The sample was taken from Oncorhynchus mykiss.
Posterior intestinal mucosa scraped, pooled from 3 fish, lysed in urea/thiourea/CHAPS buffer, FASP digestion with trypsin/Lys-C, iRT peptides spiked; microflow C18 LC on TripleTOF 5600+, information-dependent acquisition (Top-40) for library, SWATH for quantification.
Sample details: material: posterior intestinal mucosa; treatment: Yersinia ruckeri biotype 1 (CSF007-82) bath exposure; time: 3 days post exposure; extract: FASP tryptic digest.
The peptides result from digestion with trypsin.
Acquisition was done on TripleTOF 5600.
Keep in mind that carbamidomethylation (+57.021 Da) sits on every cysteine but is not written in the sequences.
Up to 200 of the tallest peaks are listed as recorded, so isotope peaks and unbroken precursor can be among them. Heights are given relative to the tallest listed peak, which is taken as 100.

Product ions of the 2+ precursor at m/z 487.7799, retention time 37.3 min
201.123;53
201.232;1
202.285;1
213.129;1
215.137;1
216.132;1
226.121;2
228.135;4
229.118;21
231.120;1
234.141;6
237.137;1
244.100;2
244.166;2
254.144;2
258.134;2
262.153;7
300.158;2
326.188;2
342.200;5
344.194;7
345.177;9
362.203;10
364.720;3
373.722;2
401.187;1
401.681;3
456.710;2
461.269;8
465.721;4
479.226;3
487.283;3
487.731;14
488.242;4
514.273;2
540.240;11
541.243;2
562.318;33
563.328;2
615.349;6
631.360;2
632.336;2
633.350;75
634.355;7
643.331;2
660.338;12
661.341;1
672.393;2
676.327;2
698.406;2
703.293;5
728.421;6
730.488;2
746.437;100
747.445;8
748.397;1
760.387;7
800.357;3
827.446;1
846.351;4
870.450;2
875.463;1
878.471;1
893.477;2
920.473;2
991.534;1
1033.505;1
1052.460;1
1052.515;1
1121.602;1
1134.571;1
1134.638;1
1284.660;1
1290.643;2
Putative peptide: DIIATVQSK
Chance of being right: 99%
Modifications: none
Share of listed intensity explained: 72%
Bonds covered: 6 of 8
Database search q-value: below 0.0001
Measured neutral mass: 973.545 Da
Order taken from the database: D1-I2, S8-K9
Identified fragments: y2 234.141 | y3 362.203 | y4 461.269 | y5 562.318 | y6 633.350 | y7 746.437 | y7^2 373.722 | b2 229.118 | b3 342.200 | y2-18 216.132 | y3-18 344.194 | y3-17 345.177 | y6-18 615.349 | y7-18 728.421 | y7-18^2 364.720 | a2 201.123 | internal VQ 228.135 | y6 13C 634.355 | y7 13C 747.445